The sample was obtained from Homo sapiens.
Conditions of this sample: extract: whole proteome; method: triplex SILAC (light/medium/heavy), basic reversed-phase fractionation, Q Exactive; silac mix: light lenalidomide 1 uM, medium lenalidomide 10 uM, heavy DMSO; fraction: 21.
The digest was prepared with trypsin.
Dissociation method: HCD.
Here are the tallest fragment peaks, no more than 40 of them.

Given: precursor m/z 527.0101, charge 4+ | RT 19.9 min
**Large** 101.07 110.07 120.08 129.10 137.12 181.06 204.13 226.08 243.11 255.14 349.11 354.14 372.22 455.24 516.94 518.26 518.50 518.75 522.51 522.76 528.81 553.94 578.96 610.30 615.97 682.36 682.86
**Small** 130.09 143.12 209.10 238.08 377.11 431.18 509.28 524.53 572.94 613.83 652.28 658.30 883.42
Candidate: QNQGEGQHLQNSFKHPAGK [90%]
Modifications: none
Chemical formula: C89H137N31O29
Calculated monoisotopic mass: 2104.0198 Da
Mass error: -4.1 ppm
Explained intensity: 70%
Backbone bonds with an ion: 8 of 18
Source protein: Protein Daple (CCDC88C, Q9P219)
Protein's organism: Homo sapiens
Neutral mass: 2104.011 Da
Ions assigned: 110.07 = Imm-H | 129.10 = y1-H2O | 372.22 = y4 | 522.51 = parent-H2O⁴⁺ | 522.76 = parent-NH3⁴⁺ | 226.08 = b2-NH3 | 578.96 = y16³⁺ | 516.94 = y14³⁺ | 204.13 = y2 | 101.07 = a1 | 120.08 = Imm-F | 243.11 = b2 | 682.86 = y12²⁺ iso1 | 682.36 = y12²⁺ | 354.14 = b3-NH3 | 455.24 = y12³⁺ | 255.14 = y5²⁺ | 509.28 = y5 | 431.18 = b8-H2O²⁺ | 613.83 = y11²⁺ | 130.09 = y1-NH3 | 652.28 = b12-H2O²⁺